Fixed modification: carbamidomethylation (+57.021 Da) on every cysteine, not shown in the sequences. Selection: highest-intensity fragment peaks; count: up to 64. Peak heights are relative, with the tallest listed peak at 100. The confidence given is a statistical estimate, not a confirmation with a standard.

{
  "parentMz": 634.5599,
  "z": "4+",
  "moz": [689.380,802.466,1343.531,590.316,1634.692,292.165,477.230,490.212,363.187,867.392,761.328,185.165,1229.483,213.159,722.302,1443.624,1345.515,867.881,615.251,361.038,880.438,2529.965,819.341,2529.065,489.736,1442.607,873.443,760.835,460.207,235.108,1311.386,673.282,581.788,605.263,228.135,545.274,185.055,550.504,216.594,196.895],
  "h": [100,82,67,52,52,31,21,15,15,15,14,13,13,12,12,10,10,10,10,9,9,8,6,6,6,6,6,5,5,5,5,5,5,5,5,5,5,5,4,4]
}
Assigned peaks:
  363.187 y3
  477.230 y4
  590.316 y5
  689.380 y6
  802.466 y7
  292.165 b2
  1634.692 b14
  460.207 y4-NH3
  185.165 VI-CO internal
  213.159 VI internal
  228.135 IN internal
Plausible peptides: {"YKPSYTPHVDCGDNVIVINSEK": "good, 90%"}
Formula: C111H171N29O37S
Mass error: -0.3 ppm
Share of listed intensity explained: 58%
Bonds covered: 7 of 21
Species: Flavobacterium johnsoniae
Observed mass: 2534.210 Da

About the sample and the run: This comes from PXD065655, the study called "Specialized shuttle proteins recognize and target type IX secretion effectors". The material is from Flavobacterium johnsoniae. Sample details: strain: CJ1827 (streptomycin-resistant derivative of ATCC 17061); material: cell lysate; medium: Casitone Yeast Extract (CYE); extract: anti-GFP co-immunoprecipitation after DSSO cross-linking. Digest: trypsin. Recorded on Q Exactive Plus. Note that fragments of known charge are reported as if singly charged.